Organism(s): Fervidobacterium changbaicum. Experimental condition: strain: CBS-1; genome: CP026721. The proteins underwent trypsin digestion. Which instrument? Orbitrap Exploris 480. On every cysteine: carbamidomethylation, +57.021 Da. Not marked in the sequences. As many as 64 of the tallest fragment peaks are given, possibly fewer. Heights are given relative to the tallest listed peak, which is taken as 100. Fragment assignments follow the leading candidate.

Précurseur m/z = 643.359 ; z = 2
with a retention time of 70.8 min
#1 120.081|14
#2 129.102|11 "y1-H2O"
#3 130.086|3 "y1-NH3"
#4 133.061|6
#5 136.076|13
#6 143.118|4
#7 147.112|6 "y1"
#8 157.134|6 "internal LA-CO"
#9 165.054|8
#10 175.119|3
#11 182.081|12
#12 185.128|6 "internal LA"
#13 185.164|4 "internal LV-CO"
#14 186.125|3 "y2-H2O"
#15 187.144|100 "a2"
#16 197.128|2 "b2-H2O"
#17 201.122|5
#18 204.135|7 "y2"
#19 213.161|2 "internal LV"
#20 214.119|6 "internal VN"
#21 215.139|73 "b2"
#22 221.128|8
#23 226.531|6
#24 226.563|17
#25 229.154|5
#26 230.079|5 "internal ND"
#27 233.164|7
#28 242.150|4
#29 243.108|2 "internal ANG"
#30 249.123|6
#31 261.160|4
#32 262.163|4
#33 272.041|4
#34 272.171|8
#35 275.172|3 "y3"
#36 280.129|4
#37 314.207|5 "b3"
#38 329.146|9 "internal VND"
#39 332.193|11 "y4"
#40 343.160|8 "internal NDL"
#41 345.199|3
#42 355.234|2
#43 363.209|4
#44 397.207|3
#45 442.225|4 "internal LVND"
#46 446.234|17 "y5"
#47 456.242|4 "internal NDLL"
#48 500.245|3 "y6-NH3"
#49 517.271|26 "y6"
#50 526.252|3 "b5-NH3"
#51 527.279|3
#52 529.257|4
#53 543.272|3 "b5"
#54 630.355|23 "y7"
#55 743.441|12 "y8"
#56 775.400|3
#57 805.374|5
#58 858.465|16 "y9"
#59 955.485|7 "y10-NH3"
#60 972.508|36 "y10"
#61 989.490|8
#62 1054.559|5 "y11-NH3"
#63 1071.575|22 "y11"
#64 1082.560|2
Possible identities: {"TLVNDLLANGAGK": "99%"}
Modifications: none | Monoisotopic mass: 1284.7038 Da | Explained intensity: 72% | Backbone bonds with an ion: 11 of 12 | Source protein: ATP synthase gamma chain (atpG, A0AAE5XDN5) | Protein positions: 143-155 | Species: Fervidobacterium changbaicum | Measured neutral mass: 1284.703 Da